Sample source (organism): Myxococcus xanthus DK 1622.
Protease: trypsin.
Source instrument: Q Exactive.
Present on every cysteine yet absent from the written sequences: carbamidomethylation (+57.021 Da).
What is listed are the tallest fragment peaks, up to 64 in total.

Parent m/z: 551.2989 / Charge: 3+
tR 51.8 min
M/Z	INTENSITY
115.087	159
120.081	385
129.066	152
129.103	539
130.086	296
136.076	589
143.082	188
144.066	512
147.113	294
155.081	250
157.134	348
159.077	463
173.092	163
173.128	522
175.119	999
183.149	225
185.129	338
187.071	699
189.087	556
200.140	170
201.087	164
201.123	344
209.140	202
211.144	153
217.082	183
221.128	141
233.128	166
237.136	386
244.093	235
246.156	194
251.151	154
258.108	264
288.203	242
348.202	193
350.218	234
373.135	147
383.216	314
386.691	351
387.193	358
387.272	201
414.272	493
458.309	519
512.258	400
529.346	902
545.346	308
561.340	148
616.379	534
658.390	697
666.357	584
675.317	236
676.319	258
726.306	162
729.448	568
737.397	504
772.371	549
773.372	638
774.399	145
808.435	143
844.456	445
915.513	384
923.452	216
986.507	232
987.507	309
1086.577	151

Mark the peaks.
y1 175.119
a2 209.140
b2 237.136
internal-AAD 258.108
y2 288.203
b3 350.218
y3 387.272
y4 458.309
y5 529.346
y6 658.390
b7 666.357
b8 737.397
b9 808.435
y8 844.456
b10 923.452

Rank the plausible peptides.
VHLSTGAAADAEAAVLR, very strong, 99%

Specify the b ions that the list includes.
b2, b3, b7, b8, b9 and b10.

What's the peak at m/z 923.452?
m/z 923.452 represents b10, namely the first 10 residues (VHLSTGAAAD), charge 1+.

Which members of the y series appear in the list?
y1, y2, y3, y4, y5, y6 and y8.

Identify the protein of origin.
Tetratricopeptide repeat protein (MXAN_6747, Q1CXK9), residues 45 to 61.